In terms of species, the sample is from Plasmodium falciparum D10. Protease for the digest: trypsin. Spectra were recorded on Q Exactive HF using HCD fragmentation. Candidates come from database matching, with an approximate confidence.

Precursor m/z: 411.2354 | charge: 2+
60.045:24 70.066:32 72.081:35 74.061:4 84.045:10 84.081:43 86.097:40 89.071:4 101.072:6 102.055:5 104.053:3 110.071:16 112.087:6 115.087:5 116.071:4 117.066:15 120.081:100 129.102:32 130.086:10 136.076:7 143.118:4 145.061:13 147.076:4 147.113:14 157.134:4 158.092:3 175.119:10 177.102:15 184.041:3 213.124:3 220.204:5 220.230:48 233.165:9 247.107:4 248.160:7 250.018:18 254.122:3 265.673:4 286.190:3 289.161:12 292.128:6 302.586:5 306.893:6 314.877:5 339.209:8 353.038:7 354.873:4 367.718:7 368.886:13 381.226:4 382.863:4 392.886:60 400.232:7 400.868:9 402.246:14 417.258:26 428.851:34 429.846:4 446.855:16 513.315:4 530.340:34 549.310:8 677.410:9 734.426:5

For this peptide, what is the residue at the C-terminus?
Lysine, symbol K.

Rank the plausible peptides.
SGFINRK, confident, 98%

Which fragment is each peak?
60.045 = a1; 84.081 = K-NH3 immonium; 86.097 = L/I immonium; 112.087 = R-NH3 immonium; 117.066 = a2; 120.081 = F immonium; 129.102 = y1-H2O; 130.086 = y1-NH3; 145.061 = b2; 147.113 = y1; 265.673 = y4^2; 286.190 = y2-NH3; 292.128 = b3; 339.209 = y5^2; 367.718 = y6^2; 400.232 = y3-NH3; 417.258 = y3; 513.315 = y4-NH3; 530.340 = y4; 677.410 = y5; 734.426 = y6

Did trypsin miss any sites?
1, namely after R6.

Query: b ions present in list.
b2 and b3.

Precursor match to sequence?
From the calculated m/z, 411.2350, an error of +0.9 ppm follows.